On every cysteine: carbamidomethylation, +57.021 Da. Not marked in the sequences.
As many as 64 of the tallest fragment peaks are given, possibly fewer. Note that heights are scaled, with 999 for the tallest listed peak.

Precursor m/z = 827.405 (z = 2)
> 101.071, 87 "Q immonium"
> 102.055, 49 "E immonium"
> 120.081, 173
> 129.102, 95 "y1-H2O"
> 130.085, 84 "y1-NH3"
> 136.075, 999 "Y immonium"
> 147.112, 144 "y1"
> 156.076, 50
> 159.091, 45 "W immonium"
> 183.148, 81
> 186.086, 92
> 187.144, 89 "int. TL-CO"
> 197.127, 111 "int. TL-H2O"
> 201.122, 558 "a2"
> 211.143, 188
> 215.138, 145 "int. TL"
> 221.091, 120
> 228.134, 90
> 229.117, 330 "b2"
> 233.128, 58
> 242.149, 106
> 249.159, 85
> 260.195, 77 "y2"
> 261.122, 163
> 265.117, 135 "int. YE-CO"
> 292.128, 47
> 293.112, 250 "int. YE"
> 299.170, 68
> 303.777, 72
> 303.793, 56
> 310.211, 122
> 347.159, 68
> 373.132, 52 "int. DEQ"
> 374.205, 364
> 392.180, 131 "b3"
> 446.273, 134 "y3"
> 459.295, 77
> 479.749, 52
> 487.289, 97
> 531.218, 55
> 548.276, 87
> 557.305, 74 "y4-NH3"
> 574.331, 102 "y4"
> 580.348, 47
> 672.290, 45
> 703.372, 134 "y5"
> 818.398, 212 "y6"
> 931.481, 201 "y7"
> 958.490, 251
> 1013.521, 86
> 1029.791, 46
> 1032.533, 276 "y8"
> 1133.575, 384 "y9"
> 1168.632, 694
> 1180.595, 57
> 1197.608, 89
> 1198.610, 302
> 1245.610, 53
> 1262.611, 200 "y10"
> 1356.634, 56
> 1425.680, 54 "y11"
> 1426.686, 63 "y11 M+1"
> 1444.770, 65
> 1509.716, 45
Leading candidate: DLYETTLDEQWLK [0.99]
Formula: C75H112N16O26
Monoisotopic mass: 1652.7934 Da
Matched intensity: 55%
Bond coverage: 11 of 12
Specificity: one end was not made by the enzyme

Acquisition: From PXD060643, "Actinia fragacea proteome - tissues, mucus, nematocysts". Material from Actinia fragacea was analysed. Sample conditions: extract: SDT buffer protein extract, trypsin digest. Protease used: trypsin. Precursors were fragmented using HCD; instrument: Q Exactive HF.